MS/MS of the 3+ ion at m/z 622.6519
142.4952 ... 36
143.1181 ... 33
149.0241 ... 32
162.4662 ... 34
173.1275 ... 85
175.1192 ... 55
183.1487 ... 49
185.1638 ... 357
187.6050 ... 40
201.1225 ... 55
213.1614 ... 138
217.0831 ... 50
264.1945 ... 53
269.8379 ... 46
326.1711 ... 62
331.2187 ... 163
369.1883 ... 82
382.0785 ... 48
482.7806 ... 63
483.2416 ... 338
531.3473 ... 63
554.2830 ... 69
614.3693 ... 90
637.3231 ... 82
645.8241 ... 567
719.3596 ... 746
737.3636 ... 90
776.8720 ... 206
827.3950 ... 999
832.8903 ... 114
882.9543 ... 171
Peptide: VLTDFPIDLDQYDRR
Match confidence: near certain
PTMs: none | Theoretical neutral mass: 1864.9319 Da | Intensity explained: 78% | Residues whose order the peaks leave open: V1-L2, P6-D8, L9-D10, Q11-D13
Peak annotations:
142.4952 ... 36 [none]
143.1181 ... 33 [none]
149.0241 ... 32 [none]
162.4662 ... 34 [none]
173.1275 ... 85 [none]
175.1192 ... 55 [y1]
183.1487 ... 49 [none]
185.1638 ... 357 [a2]
187.6050 ... 40 [none]
201.1225 ... 55 [none]
213.1614 ... 138 [b2]
217.0831 ... 50 [internal-TD]
264.1945 ... 53 [none]
269.8379 ... 46 [none]
326.1711 ... 62 [internal-PID]
331.2187 ... 163 [y2]
369.1883 ... 82 [y5++]
382.0785 ... 48 [none]
482.7806 ... 63 [none]
483.2416 ... 338 [y7++]
531.3473 ... 63 [none]
554.2830 ... 69 [internal-PIDLD]
614.3693 ... 90 [none]
637.3231 ... 82 [none]
645.8241 ... 567 [y10++]
719.3596 ... 746 [y11++]
737.3636 ... 90 [y5]
776.8720 ... 206 [y12++]
827.3950 ... 999 [y13++]
832.8903 ... 114 [none]
882.9543 ... 171 [none]

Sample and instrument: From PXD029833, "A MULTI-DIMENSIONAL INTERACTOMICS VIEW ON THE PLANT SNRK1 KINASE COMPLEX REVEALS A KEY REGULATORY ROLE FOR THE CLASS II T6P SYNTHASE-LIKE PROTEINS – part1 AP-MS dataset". Source organism: Arabidopsis thaliana. Enzyme: trypsin.